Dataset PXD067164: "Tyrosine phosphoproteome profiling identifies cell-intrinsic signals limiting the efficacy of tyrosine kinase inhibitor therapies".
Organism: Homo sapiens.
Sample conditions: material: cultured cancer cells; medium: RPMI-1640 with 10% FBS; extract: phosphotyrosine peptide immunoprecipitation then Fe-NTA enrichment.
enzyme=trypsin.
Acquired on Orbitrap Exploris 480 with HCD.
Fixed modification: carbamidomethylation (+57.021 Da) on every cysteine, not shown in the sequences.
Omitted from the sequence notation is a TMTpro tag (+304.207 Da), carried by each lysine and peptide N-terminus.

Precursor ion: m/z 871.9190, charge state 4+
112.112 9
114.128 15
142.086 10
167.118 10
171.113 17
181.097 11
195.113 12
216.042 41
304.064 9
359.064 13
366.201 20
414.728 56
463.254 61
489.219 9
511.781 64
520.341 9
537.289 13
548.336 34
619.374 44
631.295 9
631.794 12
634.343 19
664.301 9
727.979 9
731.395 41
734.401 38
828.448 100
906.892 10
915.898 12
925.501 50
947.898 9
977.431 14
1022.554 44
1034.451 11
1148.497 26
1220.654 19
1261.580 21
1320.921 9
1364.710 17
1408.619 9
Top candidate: GSVADY[Phospho]GNLM[Oxidation]ENQDLLGSPTPPPPPPHQR
Chance of being right: 99%
Alternatives: nothing close
Modified residues: phosphorylation on Y6 and oxidation on M10 | Molecular formula: C142[13C]7H232N39[15N]2O51PS | Mass error: +0.4 ppm | Matched intensity: 85% | Bond coverage: 16 of 28 | Organism: Homo sapiens | Neutral mass: 3483.647 Da
Annotated peaks: 167.118 internal PP-CO; 171.113 internal VA; 195.113 internal PP; 216.042 immonium Y(ph); 359.064 internal DY[Phospho]; 366.201 y6²⁺; 414.728 y7²⁺; 463.254 y8²⁺; 511.781 y9²⁺; 520.341 a3; 537.289 y4; 548.336 b3; 619.374 b4; 634.343 y5; 731.395 y6; 734.401 b5; 828.448 y7; 925.501 y8; 977.431 b6; 1022.554 y9; 1034.451 b7; 1148.497 b8; 1220.654 y11; 1261.580 b9; 1364.710 y13; 1408.619 b10